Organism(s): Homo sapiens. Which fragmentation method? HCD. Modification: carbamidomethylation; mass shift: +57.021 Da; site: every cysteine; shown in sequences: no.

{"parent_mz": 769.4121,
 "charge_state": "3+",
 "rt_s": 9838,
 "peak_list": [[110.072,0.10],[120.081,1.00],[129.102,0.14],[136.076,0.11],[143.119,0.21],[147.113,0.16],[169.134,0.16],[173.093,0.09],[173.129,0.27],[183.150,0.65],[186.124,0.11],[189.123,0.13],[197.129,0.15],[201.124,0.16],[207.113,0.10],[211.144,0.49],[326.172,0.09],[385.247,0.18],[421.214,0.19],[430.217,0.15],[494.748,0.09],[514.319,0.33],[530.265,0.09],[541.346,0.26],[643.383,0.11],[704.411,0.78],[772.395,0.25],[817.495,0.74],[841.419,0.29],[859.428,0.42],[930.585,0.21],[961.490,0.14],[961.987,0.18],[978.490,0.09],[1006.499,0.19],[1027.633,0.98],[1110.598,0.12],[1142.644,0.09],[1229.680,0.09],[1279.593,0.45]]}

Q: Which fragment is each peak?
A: 120.081: imm(F), 136.076: imm(Y), 169.134: int(PV-CO), 173.093: int(TA), 183.150: int(PI-CO), 186.124: a2, 189.123: y2, 197.129: int(PV), 211.144: int(PI), 326.172: int(DPI), 385.247: y4, 421.214: b8-H2O^2, 430.217: b8^2, 494.748: b9-H2O^2, 514.319: y9^2, 530.265: b10-H2O^2, 541.346: y5, 704.411: y6, 772.395: b7, 817.495: y7, 841.419: b8-H2O, 859.428: b8, 930.585: y8, 961.490: b17^2, 961.987: b17^2+i, 1006.499: b9, 1027.633: y9, 1229.680: y11, 1279.593: b12

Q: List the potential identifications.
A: NVRTATESFASDPILYRPVAV
Chance of being right: 99%
Lower-ranked matches: none

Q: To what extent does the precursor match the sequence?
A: Referenced to the computed m/z of 769.4095, the error is +3.4 ppm.

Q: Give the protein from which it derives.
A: Pyruvate kinase PKM (PKM, P14618), residues 90 to 110.

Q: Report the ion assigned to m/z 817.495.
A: m/z 817.495 is assigned as y7, that is, the last 7 residues (LYRPVAV), charge 1+.

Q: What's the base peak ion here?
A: m/z: 120.081 | Ion: imm(F) | Description: the immonium ion of phenylalanine